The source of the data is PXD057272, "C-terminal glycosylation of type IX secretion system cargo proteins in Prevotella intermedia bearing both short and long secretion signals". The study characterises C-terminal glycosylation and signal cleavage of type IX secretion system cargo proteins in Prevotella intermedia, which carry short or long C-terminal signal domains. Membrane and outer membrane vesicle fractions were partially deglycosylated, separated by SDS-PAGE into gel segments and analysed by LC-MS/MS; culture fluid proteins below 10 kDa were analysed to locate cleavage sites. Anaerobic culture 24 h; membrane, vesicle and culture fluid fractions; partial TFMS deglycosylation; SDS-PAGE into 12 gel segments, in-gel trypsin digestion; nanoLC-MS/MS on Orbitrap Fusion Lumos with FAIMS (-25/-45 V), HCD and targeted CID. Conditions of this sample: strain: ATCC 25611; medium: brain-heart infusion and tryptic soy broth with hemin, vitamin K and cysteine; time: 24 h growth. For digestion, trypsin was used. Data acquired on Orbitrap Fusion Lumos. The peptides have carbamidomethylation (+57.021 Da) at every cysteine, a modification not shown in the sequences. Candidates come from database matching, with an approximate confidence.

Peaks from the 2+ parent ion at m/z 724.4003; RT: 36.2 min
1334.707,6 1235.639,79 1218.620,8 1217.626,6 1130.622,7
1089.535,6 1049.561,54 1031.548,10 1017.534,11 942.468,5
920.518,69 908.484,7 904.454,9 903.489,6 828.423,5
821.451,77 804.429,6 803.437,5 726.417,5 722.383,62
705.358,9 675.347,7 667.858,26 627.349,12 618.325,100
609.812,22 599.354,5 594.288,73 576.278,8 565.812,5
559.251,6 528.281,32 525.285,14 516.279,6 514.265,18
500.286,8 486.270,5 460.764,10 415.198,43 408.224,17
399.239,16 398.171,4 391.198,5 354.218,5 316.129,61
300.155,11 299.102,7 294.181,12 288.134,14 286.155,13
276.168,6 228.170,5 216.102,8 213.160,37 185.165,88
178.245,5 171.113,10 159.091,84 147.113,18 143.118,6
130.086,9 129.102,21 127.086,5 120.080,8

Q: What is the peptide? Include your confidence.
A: IVWEVVKGENFK
Certainty: 99%
Also possible: none found

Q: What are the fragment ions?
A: 618.33 y(10)^2, 185.17 a(2), 159.09 immonium W, 1235.64 y(10), 821.45 y(7), 594.29 y(5), 920.52 y(8), 722.38 y(6), 316.13 internal-WE, 1049.56 y(9), 415.20 internal-VWE, 213.16 b(2), 528.28 b(4), 667.86 y(11)^2, 609.81 y(10)-NH3^2, 129.10 y(1)-H2O, 147.11 y(1), 514.27 internal-VWEV, 408.22 y(3), 399.24 b(3), 525.29 y(9)^2, 288.13 internal-WE-CO, 286.16 internal-VW, 627.35 b(5), 294.18 y(2), 460.76 y(8)^2, 1031.55 y(9)-H2O, 130.09 y(1)-NH3, 705.36 y(6)-NH3, 576.28 y(5)-H2O, 1218.62 y(10)-NH3, 120.08 immonium F, 500.29 a(4), 516.28 y(9)-H2O^2, 804.43 y(7)-NH3, 1334.71 y(11), 1217.63 y(10)-H2O, 903.49 y(8)-NH3, 726.42 b(6), 391.20 y(3)-NH3, 599.35 a(5), 228.17 internal-VK, 803.44 y(7)-H2O

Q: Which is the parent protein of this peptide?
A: Uncharacterized protein (CLI71_01770, A0A2A6EIA8), residues 76 to 87 (not unique: other genes encoding it, 7).

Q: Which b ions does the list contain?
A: b2, b3, b4, b5 and b6.